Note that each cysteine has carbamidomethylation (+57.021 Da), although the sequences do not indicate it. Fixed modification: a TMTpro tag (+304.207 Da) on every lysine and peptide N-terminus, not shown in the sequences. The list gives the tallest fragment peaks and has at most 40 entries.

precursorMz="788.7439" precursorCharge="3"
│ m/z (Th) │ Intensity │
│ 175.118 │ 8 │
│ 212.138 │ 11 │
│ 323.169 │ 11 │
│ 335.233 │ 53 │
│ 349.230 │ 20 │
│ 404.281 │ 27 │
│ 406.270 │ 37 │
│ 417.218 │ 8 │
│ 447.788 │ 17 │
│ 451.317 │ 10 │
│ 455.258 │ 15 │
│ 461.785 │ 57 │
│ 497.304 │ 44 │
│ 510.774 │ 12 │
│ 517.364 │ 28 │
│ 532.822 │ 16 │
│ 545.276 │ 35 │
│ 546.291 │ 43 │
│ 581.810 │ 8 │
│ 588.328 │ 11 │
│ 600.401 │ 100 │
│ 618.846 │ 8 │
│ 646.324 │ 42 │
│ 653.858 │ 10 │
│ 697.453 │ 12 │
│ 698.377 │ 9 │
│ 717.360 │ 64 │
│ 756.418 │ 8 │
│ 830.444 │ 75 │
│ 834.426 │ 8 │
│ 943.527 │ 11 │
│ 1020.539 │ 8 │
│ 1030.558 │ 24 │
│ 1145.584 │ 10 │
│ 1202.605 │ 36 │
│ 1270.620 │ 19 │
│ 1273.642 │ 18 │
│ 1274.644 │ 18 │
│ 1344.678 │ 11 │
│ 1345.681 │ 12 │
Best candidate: VLT(+79.97)PPQAAGDSILATGANQR (confident)
Formula: C92[13C]7H168N27[15N]2O35P | Monoisotopic mass: 2363.2171 Da | Precursor mass error: -3.0 ppm | Share of listed intensity explained: 58% | Bond coverage: 15 of 19 | Neutral mass: 2363.210 Da | Order not shown by the fragments: P4-Q6, G16-A17, N18-Q19
Identified fragments:
y1	175.118
int. PPQ	323.169
b1	404.281
y3	417.218
b2	517.364
y5	545.276
b3-H3PO4	600.401
y6	646.324
b4-H3PO4	697.453
b3	698.377
y7	717.360
y8	830.444
y9	943.527
b6	1020.539
y10	1030.558
y11	1145.584
y12	1202.605
y13	1273.642
y13 M+1	1274.644
y14	1344.678
y14 M+1	1345.681

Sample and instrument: Sample details: fraction: 1. Proteolysis: trypsin. Method used for fragmentation: HCD.